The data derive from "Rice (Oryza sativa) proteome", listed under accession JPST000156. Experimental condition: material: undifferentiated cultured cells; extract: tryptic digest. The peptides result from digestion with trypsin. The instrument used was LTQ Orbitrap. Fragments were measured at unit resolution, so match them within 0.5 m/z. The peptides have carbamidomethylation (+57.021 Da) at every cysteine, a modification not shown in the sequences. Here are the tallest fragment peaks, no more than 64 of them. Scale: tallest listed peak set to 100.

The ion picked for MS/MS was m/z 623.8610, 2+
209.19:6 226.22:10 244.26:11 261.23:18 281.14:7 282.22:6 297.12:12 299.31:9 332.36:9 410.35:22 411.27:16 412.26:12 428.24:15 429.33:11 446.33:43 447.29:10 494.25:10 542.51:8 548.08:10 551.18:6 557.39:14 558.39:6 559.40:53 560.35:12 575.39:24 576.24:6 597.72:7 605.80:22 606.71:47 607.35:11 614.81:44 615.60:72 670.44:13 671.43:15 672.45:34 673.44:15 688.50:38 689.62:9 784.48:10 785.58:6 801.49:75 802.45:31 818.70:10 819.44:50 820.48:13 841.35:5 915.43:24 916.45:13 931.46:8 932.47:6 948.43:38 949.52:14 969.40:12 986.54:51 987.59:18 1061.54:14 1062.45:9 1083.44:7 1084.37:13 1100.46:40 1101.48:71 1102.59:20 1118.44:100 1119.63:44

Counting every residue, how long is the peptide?
It contains 11 residues.

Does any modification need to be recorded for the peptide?
No.

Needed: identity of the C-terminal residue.
K = lysine.

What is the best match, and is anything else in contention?
KGIEFLINANK
Conf.: 99%

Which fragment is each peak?
* 261.23 = y2
* 281.14 = b3-H2O
* 299.31 = b3
* 332.36 = y3
* 410.35 = b4-H2O or y7^2
* 428.24 = b4
* 446.33 = y4
* 447.29 = y4 13C
* 557.39 = b5-H2O
* 559.40 = y5
* 560.35 = y5 13C
* 575.39 = b5
* 576.24 = b5 13C
* 614.81 = p-H2O^2
* 670.44 = b6-H2O
* 671.43 = b6-NH3
* 672.45 = y6
* 673.44 = y6 13C
* 688.50 = b6
* 689.62 = b6 13C
* 784.48 = b7-NH3
* 785.58 = b7-NH3 13C
* 801.49 = b7
* 802.45 = b7 13C
* 819.44 = y7
* 820.48 = y7 13C
* 915.43 = b8
* 916.45 = b8 13C
* 931.46 = y8-NH3
* 932.47 = y8-NH3 13C
* 948.43 = y8
* 949.52 = y8 13C
* 969.40 = b9-NH3
* 986.54 = b9
* 987.59 = b9 13C
* 1061.54 = y9
* 1062.45 = y9 13C
* 1083.44 = b10-NH3
* 1100.46 = b10
* 1118.44 = y10
* 1119.63 = y10 13C

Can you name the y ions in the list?
y2, y3, y4, y5, y6, y7, y8, y9 and y10.